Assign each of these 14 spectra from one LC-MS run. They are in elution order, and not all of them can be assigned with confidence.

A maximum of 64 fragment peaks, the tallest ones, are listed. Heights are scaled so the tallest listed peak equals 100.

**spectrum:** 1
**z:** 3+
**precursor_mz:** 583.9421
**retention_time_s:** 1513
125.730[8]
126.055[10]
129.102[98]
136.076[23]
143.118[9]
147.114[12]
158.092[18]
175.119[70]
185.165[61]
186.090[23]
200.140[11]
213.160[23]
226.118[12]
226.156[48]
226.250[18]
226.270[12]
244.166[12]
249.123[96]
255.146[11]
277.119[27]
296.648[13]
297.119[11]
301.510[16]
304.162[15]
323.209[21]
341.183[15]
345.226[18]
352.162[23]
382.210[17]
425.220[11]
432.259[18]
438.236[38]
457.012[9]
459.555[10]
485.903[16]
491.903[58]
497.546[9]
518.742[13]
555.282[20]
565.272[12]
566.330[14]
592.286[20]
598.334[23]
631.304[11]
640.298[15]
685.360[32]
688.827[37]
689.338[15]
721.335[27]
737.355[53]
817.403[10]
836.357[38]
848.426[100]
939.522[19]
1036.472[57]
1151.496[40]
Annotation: 249.12 is a2, 175.12 is y1, 491.90 is y12^3, 1036.47 is y8, 737.36 is y12^2, 226.16 is internal PK, 1151.50 is y9, 438.24 is internal PPKN(+0.98), 836.36 is y6, 688.83 is y11^2, 277.12 is b2, 721.34 is y5, 352.16 is y5-18^2, 323.21 is internal PPK, 592.29 is y4, 432.26 is y3, 158.09 is y1-17, 304.16 is y2, 341.18 is internal PKN(+0.98), 640.30 is y10^2, 518.74 is y8^2, 296.65 is y4^2, 631.30 is y10-18^2, 459.56 is y11^3
Proposed peptide: FEPPKN(+0.98)SIDEC(+57.02)KER
How sure: almost certain, 99%
Calculated mass: 1748.8040 Da; Protein match: DNA-directed RNA polymerase subunit beta (rpoB, A0ABY6IC83); Order not fixed by the main ion series: F1-E2, S7-I8

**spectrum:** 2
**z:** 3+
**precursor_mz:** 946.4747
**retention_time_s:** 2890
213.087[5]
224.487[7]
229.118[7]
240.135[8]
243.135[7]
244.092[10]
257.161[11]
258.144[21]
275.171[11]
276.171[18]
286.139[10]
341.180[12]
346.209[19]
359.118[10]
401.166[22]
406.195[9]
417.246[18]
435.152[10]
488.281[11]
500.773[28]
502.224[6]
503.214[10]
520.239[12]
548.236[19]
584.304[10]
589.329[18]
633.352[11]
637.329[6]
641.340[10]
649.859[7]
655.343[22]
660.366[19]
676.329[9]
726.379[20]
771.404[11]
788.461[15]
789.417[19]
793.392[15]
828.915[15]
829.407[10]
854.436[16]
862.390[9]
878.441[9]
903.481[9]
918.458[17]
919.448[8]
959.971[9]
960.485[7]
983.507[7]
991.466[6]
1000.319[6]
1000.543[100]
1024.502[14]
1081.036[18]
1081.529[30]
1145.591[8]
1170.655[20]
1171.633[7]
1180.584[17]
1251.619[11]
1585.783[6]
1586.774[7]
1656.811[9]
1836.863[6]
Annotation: 1000.54 is y10, 1081.53 is b9, 500.77 is y10^2, 401.17 is b4, 258.14 is a3, 1170.66 is y12, 346.21 is y3, 548.24 is b5, 660.37 is y7, 789.42 is b7, 1081.04 is y21^2, 417.25 is y4, 589.33 is y6, 276.17 is internal FK, 918.46 is b8, 1180.58 is b10, 828.92 is y17^2, 788.46 is y8, 793.39 is y16^2, 1024.50 is y20^2, 520.24 is a5, 341.18 is internal PDK, 275.17 is y2, 257.16 is y2-18, 488.28 is y5, 771.40 is b7-18, 1251.62 is b11, 359.12 is internal DDQ, 244.09 is internal DQ, 584.30 is internal PDKATA, 286.14 is b3, 641.34 is y13-17^2, 676.33 is b6, 959.97 is y19^2, 406.20 is internal LEY, 878.44 is y18^2, 862.39 is b16^2, 903.48 is y9, 1656.81 is y17, 649.86 is y13^2, 229.12 is internal DL, 243.14 is internal LE, 983.51 is y10-17, 1586.77 is y16+i, 1836.86 is b17, 1585.78 is y16, 213.09 is internal PD
Proposed peptide: GDLDFKLEYVAGDDQGLPDKATAAAQK isolated at M+1
How sure: almost certain, 99%
Calculated mass: 2835.3927 Da; Order not fixed by the main ion series: G1-L3, G12-D14, Q26-K27

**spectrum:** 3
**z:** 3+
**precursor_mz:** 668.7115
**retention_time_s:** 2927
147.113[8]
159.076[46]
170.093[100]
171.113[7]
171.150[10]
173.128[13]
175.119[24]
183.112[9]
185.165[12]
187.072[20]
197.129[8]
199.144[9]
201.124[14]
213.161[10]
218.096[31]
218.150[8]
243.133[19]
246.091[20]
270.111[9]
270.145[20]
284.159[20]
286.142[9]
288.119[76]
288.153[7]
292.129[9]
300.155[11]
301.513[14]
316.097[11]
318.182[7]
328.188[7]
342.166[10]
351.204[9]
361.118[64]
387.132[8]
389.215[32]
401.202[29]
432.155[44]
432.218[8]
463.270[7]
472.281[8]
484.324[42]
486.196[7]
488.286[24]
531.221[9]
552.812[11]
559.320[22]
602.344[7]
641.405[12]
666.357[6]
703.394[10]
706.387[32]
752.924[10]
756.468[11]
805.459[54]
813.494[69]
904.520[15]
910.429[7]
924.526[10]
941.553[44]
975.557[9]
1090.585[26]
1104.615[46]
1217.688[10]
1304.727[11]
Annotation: 288.12 is b3, 813.49 is y7, 1104.62 is y9, 159.08 is b2, 941.55 is y8, 484.32 is y4, 401.20 is b4, 175.12 is y1, 270.15 is internal VTS-18, 552.81 is y9^2, 1304.73 is y11, 300.16 is internal GEL, 756.47 is y6, 752.92 is y13^2, 924.53 is y8-17, 703.39 is y12^2, 270.11 is b3-18, 288.15 is internal VTS
Proposed peptide: TGELVVTSLYQGSK(+57.02)PLVR
How sure: more likely than not, 75%

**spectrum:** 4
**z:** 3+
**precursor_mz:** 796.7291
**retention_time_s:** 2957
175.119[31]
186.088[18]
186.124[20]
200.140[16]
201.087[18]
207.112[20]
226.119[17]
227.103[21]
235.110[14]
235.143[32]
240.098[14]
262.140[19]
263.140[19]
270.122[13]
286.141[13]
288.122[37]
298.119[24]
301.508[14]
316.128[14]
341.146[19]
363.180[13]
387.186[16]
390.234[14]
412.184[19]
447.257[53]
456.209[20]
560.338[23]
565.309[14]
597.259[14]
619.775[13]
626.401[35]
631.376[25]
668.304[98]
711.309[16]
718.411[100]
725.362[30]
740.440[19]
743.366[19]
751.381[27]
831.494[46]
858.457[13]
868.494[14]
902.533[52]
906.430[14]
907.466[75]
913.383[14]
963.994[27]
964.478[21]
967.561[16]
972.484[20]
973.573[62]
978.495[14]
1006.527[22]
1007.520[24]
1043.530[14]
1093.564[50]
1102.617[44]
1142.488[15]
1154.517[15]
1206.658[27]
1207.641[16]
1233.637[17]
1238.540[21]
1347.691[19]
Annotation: 718.41 is y7, 973.57 is y10, 447.26 is y4, 902.53 is y9, 831.49 is y8, 1102.62 is y11, 631.38 is y6, 298.12 is b2-18, 560.34 is y5, 972.48 is y19^2, 341.15 is internal PEN, 412.18 is internal PENA, 1347.69 is y13, 262.14 is y2, 1233.64 is y12, 1154.52 is b10, 597.26 is internal PENANA, 390.23 is y3, 316.13 is b2
Proposed peptide: EWKPENANANMEAAISALGKDK isolated at M+1
How sure: almost certain, 99%
Calculated mass: 2386.1587 Da; Protein match: Substrate-binding domain-containing protein (OGH68_29060, A0ABY6IDM4); Order not fixed by the main ion series: E1-W2, P4-A9, D21-K22

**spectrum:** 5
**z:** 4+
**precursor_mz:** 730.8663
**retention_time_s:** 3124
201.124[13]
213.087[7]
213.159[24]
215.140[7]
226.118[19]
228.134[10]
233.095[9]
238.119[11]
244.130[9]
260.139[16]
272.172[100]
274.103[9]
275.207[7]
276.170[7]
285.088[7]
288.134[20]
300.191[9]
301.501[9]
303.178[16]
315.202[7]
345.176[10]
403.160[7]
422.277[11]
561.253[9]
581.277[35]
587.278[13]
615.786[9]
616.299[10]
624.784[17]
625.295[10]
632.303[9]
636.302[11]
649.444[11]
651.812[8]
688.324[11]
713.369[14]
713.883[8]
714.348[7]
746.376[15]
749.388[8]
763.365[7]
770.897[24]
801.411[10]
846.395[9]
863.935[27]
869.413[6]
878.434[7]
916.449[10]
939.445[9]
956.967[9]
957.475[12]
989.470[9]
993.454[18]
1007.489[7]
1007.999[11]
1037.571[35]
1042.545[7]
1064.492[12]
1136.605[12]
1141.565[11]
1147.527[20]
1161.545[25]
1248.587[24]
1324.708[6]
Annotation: 1037.57 is y9, 863.94 is y15^2, 770.90 is y14^2, 713.37 is y13^2, 957.48 is y16^2+i, 1008.00 is y17^2+i, 649.44 is y5, 422.28 is y3, 956.97 is y16^2, 561.25 is b6, 1007.49 is y17^2, 275.21 is y2, 1324.71 is y12
Proposed peptide: SSSGELSGTVTWWDTSTVGSEDKVFKK isolated at M+2
How sure: highly likely, 90%
Calculated mass: 2917.3981 Da; Order not fixed by the main ion series: S1-L6, S7-V10, S16-V18, G19-D22, K23-V24

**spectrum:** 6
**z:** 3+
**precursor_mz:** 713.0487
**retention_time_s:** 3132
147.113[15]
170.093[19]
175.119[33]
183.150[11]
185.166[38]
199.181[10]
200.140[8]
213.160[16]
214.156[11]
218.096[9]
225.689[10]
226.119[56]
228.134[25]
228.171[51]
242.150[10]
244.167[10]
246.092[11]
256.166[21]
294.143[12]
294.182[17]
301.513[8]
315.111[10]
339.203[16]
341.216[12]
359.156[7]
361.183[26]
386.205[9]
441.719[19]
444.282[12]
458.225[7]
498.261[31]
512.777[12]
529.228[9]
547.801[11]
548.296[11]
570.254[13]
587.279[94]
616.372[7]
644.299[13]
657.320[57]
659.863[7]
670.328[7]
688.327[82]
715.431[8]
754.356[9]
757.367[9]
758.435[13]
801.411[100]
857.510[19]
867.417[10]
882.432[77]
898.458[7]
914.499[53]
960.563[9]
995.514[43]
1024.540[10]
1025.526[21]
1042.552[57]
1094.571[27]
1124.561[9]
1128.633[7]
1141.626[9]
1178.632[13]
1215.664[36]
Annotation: 801.41 is y7, 587.28 is y5, 688.33 is y6, 882.43 is b8, 1042.55 is y9, 657.32 is b6, 226.12 is internal PQ, 914.50 is y8, 995.51 is b9, 185.17 is internal LV-28, 175.12 is y1, 498.26 is b9^2, 361.18 is y3, 228.13 is internal VQ, 1025.53 is y9-17, 441.72 is b8^2, 213.16 is internal LV, 339.20 is internal PQL, 570.25 is y5-17, 294.14 is y5^2, 512.78 is y9-18^2, 341.22 is internal QLV, 214.16 is internal QL-28, 547.80 is b10^2, 242.15 is internal QL, 1024.54 is y9-18, 1141.63 is y10, 529.23 is internal PQSSE, 200.14 is internal VQ-28
Proposed peptide: KPQSSEPQLVQLLTPEGER isolated at M+1
How sure: almost certain, 99%
Calculated mass: 2135.1222 Da; Protein match: Pyruvate dehydrogenase (Acetyl-transferring) E1 component subunit alpha (pdhA, A0ABY6IC87); Order not fixed by the main ion series: K1-E6, P7-Q8, P15-E16, G17-E18

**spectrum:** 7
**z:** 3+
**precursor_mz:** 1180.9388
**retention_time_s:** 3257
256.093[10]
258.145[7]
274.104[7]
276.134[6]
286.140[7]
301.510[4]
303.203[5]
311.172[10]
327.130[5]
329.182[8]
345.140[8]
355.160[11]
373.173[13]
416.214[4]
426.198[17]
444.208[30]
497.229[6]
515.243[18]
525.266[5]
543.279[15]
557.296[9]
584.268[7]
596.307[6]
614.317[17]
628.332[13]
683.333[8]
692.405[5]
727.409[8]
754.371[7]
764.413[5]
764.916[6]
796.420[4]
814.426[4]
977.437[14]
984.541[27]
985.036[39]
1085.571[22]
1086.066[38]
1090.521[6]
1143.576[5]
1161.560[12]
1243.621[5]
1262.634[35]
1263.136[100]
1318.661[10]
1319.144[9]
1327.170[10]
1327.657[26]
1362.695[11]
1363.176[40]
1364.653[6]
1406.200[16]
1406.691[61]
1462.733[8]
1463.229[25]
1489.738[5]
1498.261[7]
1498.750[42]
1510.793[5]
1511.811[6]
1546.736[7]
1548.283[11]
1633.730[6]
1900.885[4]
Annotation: 1263.14 is y26^2+i, 1406.69 is y29^2+i, 1498.75 is y31^2+i, 985.04 is y20^2+i, 1086.07 is y22^2+i, 1262.63 is y26^2, 444.21 is b5, 984.54 is y20^2, 1463.23 is y30^2+i, 1085.57 is y22^2, 426.20 is b5-18, 614.32 is b7, 1406.20 is y29^2, 543.28 is b6, 373.17 is b4, 1362.70 is y28^2, 355.16 is b4-18, 256.09 is internal DSA-18, 1327.17 is y27^2, 1318.66 is y27-17^2, 1462.73 is y30^2, 345.14 is internal AADS, 329.18 is internal SAVA, 727.41 is b8, 286.14 is b3, 274.10 is internal DSA, 1498.26 is y31^2, 1546.74 is b33^2, 258.15 is a3, 596.31 is b7-18, 764.92 is y14^2+i, 692.41 is y6, 764.41 is y14^2, 525.27 is b6-18, 1243.62 is y11-17, 1510.79 is y14-17, 1489.74 is y31-17^2, 416.21 is a5, 796.42 is b9-18, 814.43 is b9
Proposed peptide: AVDSAVALSAEPAADSDAVAAGAPGLPGREEVFATVR isolated at M+3
How sure: highly likely, 90%
Calculated mass: 3536.7747 Da; Order not fixed by the main ion series: A1-D3, P12-D15, S16-D17, A18-A23, P24-E31, V32-F33, A34-R37

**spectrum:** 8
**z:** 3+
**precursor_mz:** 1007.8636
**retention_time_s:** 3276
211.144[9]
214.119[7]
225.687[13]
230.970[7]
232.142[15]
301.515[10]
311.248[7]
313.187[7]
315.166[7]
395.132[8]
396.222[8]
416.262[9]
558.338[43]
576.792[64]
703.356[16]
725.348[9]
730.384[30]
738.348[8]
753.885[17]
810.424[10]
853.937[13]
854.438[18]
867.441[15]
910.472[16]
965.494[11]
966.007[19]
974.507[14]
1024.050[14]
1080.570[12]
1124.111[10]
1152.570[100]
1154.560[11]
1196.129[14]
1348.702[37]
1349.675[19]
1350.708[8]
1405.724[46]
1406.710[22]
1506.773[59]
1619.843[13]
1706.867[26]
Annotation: 1152.57 is y12, 576.79 is y12^2, 1506.77 is y16, 1405.72 is y15, 558.34 is y6, 1348.70 is y14, 730.38 is y8, 1706.87 is y18, 966.01 is y20-17^2, 854.44 is y18^2+i, 753.89 is y16^2, 703.36 is y15^2, 910.47 is y19^2, 232.14 is y2, 867.44 is y9, 1196.13 is y25^2, 974.51 is y20^2, 1024.05 is y21^2, 1619.84 is y17, 853.94 is y18^2, 965.49 is y20-18^2, 1124.11 is y23^2, 810.42 is y17^2, 416.26 is y4, 396.22 is b5-18, 214.12 is internal AAA, 313.19 is b4
Proposed peptide: GVVGTTDGSSLVQLSITGPVPTSHGDAAALGR isolated at M+1
How sure: almost certain, 99%
Calculated mass: 3019.5574 Da; Order not fixed by the main ion series: G1-G4, T5-D7, G8-S9, S10-L11, P19-V20, P21-S23, G25-D26, A29-L30, G31-R32

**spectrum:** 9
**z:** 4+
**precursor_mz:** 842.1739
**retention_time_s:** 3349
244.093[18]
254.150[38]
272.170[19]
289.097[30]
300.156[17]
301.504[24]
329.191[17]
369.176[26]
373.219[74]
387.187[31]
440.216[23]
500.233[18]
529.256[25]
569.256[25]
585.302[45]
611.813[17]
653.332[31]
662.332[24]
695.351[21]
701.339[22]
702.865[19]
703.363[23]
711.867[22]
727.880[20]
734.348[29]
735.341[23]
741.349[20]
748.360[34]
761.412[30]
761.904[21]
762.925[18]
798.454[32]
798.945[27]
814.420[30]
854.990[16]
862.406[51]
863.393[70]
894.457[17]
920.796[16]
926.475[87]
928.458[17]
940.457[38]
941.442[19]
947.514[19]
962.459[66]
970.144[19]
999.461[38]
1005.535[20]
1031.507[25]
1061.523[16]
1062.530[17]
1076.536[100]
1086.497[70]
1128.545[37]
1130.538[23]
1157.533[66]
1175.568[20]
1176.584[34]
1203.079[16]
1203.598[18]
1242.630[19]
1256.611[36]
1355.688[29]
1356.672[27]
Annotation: 926.48 is y25^3, 373.22 is y3, 1086.50 is y9, 1157.53 is y10, 862.41 is y7, 585.30 is y5, 999.46 is y8, 254.15 is b3-18, 1256.61 is y11, 1176.58 is y21-17^2, 748.36 is y6, 387.19 is b4, 1355.69 is y12, 369.18 is b4-18, 1031.51 is b29^3, 569.26 is b6-18, 440.22 is b5-18, 727.88 is y13^2, 1242.63 is b24-18^2, 272.17 is y2, 500.23 is y8^2, 894.46 is b9, 300.16 is internal LDA
Proposed peptide: GTLDAEPPLTWRDDAAVTVVVASHNYPDTPR isolated at M+2
How sure: highly likely, 90%
Calculated mass: 3362.6531 Da; Order not fixed by the main ion series: G1-D4, A5-E6, P7-L9, T10-T18, P27-D28, P30-R31

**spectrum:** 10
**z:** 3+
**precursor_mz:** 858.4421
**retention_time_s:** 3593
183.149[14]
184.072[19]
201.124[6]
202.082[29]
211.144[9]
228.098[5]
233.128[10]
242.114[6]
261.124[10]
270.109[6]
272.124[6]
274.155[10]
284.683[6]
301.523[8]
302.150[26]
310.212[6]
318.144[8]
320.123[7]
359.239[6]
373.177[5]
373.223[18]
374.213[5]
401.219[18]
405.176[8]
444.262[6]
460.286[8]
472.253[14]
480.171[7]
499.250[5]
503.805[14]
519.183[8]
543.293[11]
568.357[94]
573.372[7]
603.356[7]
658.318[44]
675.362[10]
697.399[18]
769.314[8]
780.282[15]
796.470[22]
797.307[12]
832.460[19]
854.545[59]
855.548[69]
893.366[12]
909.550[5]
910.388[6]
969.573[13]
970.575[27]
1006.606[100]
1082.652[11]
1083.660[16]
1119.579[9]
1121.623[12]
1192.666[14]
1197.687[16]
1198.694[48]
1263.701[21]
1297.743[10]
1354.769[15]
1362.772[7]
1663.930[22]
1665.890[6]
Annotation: 1006.61 is y9, 568.36 is y5, 202.08 is b2, 302.15 is internal PGF, 1663.93 is y16, 796.47 is y7, 1263.70 is y12, 832.46 is y16^2, 184.07 is b2-18, 401.22 is internal PGFV, 697.40 is y6, 503.81 is y9^2, 472.25 is internal PGFVA, 183.15 is internal LP-28, 1192.67 is y11, 1121.62 is y10, 797.31 is b7, 543.29 is internal PGFVAA, 261.12 is internal PY, 233.13 is internal PY-28, 211.14 is internal LP, 318.14 is internal GPY, 519.18 is b5-18, 769.31 is a7, 480.17 is b4, 1362.77 is y13, 910.39 is b8, 310.21 is internal PIV, 270.11 is internal DGP, 284.68 is y5^2, 909.55 is y8
Proposed peptide: (+57.02)-SGYDGPYLPGFVAADPIVEPPAKR
How sure: more likely than not, 70%

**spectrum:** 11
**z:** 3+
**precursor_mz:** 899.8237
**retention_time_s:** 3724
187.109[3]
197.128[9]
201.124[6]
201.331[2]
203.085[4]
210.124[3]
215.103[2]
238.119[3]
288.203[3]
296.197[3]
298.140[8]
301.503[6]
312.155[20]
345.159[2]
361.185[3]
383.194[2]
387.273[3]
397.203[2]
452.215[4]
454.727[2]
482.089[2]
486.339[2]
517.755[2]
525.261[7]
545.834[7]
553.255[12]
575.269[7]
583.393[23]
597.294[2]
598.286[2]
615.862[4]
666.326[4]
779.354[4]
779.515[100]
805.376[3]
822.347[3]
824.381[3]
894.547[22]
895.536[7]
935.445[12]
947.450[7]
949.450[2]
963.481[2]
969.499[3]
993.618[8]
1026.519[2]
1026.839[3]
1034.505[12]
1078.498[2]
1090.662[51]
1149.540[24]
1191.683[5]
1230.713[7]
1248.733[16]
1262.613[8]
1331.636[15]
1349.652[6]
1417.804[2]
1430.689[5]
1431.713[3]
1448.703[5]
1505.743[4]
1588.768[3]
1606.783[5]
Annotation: 779.52 is y7, 1090.66 is y10, 1149.54 is b12, 583.39 is y5, 894.55 is y8, 312.16 is internal PVD, 1248.73 is y12, 1331.64 is b14-18, 1034.51 is b11, 553.26 is b6, 935.45 is b10, 197.13 is internal PV, 993.62 is y9, 1262.61 is b13, 545.83 is y10^2, 525.26 is a6, 1230.71 is y12-18, 575.27 is b12^2, 201.12 is internal LS, 1349.65 is b14, 1606.78 is b17, 1430.69 is b15-18, 1448.70 is b15, 615.86 is y12-18^2, 203.09 is b2, 1505.74 is b16, 666.33 is b14-18^2, 296.20 is internal VPV, 1588.77 is b17-18, 288.20 is y2, 387.27 is y3, 187.11 is internal SV, 822.35 is b9, 1417.80 is y14-17, 215.10 is internal VD, 345.16 is b4, 486.34 is y4, 383.19 is internal PDGI, 517.76 is b11^2
Proposed peptide: AMAAAHPDGIVDLSVGTPVDPVPVVIR isolated at M+1
How sure: almost certain, 99%
Calculated mass: 2695.4367 Da; Order not fixed by the main ion series: A1-M2, A5-H6, P7-G9, P21-V22, I26-R27

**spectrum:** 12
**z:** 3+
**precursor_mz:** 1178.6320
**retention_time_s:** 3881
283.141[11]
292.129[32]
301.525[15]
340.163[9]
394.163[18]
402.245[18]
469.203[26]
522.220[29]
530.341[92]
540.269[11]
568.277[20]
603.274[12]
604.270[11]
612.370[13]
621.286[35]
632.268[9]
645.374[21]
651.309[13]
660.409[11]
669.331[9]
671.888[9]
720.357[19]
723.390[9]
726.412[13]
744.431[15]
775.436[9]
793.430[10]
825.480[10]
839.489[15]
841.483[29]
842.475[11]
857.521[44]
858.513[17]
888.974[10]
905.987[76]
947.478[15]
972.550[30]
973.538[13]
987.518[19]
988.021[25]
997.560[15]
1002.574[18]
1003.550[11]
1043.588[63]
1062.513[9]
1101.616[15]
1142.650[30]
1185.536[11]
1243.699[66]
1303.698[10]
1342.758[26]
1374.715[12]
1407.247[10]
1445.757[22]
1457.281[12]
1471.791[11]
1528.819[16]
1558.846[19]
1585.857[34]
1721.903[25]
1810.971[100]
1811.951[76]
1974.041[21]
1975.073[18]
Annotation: 530.34 is y5, 1811.95 is y18, 1243.70 is y12, 1043.59 is y10, 857.52 is y8, 621.29 is b5, 1585.86 is y16, 292.13 is internal YQ, 1142.65 is y11, 972.55 is y9, 522.22 is b4, 1342.76 is y13, 988.02 is y19^2, 1721.90 is b15, 1445.76 is b13, 645.37 is y6, 1558.85 is b14, 720.36 is b6, 402.25 is y4, 394.16 is b3, 1528.82 is y15, 744.43 is y7, 947.48 is b8, 726.41 is y7-18, 603.27 is b5-18, 1374.72 is b12, 1471.79 is y14, 604.27 is b5-17, 1407.25 is y27^2, 1303.70 is b11, 793.43 is y16^2, 671.89 is y13^2, 1062.51 is b9, 723.39 is b13^2
Proposed peptide: TEYQVVNLDKLAALYPEGGEVTVADLVDKGAVR isolated at M+1
How sure: almost certain, 99%
Calculated mass: 3531.8461 Da; Protein match: Large ribosomal subunit protein uL15 (rplO, A0ABY6IAZ9); Order not fixed by the main ion series: T1-Y3, N7-L8, K10-L11, P16-E17, G30-R33

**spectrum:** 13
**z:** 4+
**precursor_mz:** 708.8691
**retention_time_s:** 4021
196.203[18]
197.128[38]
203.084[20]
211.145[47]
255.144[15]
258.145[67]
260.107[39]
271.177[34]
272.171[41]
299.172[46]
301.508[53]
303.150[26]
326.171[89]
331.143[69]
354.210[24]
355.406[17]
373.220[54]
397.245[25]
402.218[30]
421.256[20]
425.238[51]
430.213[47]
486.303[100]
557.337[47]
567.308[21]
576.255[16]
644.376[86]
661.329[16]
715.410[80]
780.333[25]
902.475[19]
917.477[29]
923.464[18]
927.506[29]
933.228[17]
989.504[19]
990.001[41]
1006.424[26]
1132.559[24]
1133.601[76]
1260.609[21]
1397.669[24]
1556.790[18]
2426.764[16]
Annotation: 486.30 is y4, 326.17 is internal PVE, 644.38 is y6, 715.41 is y7, 331.14 is b4, 373.22 is y3, 425.24 is internal VPVE, 211.15 is internal PL, 430.21 is b5, 557.34 is y5, 299.17 is internal AGAV, 272.17 is y2, 990.00 is y19^2+i, 260.11 is b3, 197.13 is internal VP, 402.22 is a5, 917.48 is y9, 303.15 is a4, 1397.67 is y13, 1260.61 is y12, 203.08 is b2, 989.50 is y19^2, 255.14 is y2-17
Proposed peptide: MAGAVPVEVPLVDGVHDLDAMASAITPR isolated at M+1
How sure: almost certain, 99%
Calculated mass: 2830.4357 Da; Order not fixed by the main ion series: M1-A2, P6-V9, P10-V15, D17-D19, A20-M21, P27-R28

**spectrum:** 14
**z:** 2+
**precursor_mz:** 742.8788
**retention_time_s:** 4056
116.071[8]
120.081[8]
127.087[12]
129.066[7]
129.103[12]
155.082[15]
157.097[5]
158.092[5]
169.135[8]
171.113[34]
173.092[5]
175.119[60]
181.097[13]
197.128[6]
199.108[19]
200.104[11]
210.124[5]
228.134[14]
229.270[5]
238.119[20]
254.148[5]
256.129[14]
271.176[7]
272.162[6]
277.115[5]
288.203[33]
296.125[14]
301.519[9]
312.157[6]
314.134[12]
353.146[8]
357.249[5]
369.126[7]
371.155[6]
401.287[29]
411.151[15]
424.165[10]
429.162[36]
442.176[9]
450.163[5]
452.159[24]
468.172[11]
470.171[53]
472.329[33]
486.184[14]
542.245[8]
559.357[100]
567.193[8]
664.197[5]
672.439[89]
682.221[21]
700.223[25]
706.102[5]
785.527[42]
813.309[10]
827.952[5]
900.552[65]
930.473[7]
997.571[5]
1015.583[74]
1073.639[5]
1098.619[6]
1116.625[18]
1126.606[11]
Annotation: 559.36 is y5, 672.44 is y6, 1015.58 is y9, 900.55 is y8, 175.12 is y1, 470.17 is b5, 785.53 is y7, 429.16 is internal PTDD, 171.11 is internal PT-28, 288.20 is y2, 472.33 is y4, 401.29 is y3, 700.22 is b7, 452.16 is b5-18, 682.22 is b7-18, 238.12 is internal GPT-18, 199.11 is internal PT, 1116.63 is y10, 155.08 is internal GP, 296.13 is internal PTD-18, 256.13 is internal GPT, 181.10 is internal PT-18, 127.09 is internal GP-28, 314.13 is internal PTD, 813.31 is b8, 442.18 is a5, 567.19 is b6-18, 542.25 is internal PTDDL, 271.18 is y2-17, 129.07 is internal AG, 369.13 is b4, 371.16 is internal GPTD, 1098.62 is y10-18, 272.16 is internal LSA, 254.15 is internal LSA-18, 997.57 is y9-18, 158.09 is y1-17
Proposed peptide: C(+39.99)AGPTDDLLSALIR
How sure: more likely than not, 70%

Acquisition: Species sampled: Streptomyces peucetius subsp. caesius. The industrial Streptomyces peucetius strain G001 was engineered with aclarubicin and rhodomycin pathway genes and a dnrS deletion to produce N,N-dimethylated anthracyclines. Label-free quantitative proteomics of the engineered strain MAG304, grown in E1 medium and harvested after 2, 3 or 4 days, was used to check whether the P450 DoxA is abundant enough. Proteins were subjected to digestion with trypsin. The instrument was Q Exactive HF, and the fragmentation method was HCD.